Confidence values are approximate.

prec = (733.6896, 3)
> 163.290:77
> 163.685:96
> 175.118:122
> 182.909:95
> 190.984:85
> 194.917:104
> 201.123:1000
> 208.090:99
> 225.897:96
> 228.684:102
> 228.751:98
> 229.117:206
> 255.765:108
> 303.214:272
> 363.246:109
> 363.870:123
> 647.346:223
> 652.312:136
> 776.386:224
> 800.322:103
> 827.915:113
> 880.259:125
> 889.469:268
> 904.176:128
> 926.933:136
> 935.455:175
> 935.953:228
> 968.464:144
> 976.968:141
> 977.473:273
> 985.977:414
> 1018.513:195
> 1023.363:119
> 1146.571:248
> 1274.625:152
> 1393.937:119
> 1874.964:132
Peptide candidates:
1. DITSEKNHQQELEQSEKR	99%
Molecular formula: C89H147N29O36
Cleavages seen: 10 of 17
Source protein: histidine kinase (Fjoh_4842, A5FAC0)
Residues: 673-690
Protein's organism: Flavobacterium johnsoniae
Measured neutral mass: 2198.047 Da
Fragment assignments: 175.118 (y1) | 201.123 (a2) | 229.117 (b2) | 303.214 (y2) | 647.346 (y5) | 776.386 (y6) | 889.469 (y7) | 926.933 (y15-NH3++) | 935.455 (y15++) | 935.953 (y15++ 13C) | 976.968 (y16-H2O++) | 977.473 (y16-H2O++ 13C) | 985.977 (y16++) | 1018.513 (y8) | 1146.571 (y9) | 1274.625 (y10)

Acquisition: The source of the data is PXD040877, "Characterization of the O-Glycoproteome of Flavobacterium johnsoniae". Origin (species): Flavobacterium johnsoniae UW101. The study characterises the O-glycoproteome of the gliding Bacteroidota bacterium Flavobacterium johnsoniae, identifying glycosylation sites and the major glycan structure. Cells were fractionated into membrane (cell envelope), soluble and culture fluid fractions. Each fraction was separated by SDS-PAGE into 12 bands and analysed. Experimental condition: strain: UW101; extract: SDS-PAGE gel bands, trypsin digest. Enzyme used for proteolysis: trypsin. Spectra from Orbitrap Fusion Lumos.